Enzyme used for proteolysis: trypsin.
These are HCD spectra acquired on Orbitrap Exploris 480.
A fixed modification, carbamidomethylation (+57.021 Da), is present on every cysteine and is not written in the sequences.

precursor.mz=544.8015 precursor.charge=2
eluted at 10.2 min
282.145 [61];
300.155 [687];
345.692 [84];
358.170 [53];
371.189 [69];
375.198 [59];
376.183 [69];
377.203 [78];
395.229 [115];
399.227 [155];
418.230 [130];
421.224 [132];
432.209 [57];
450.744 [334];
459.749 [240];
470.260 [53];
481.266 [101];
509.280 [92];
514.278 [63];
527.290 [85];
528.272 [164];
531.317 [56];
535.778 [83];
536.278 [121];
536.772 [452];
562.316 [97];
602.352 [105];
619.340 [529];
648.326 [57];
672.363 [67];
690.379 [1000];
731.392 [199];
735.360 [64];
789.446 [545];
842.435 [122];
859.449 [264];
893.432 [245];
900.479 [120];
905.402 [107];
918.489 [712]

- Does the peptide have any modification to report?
  No reportable modification.

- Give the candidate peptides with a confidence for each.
  AVEVAGGKTEK, 99%

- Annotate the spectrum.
  282.15 b3-H2O, 300.16 b3, 345.69 y7²⁺, 377.20 y3, 395.23 y8²⁺, 399.23 b4, 450.74 y9-H2O²⁺, 459.75 y9²⁺, 470.26 b5, 509.28 y10²⁺, 562.32 y5, 619.34 y6, 672.36 y7-H2O, 690.38 y7, 789.45 y8, 900.48 y9-H2O, 918.49 y9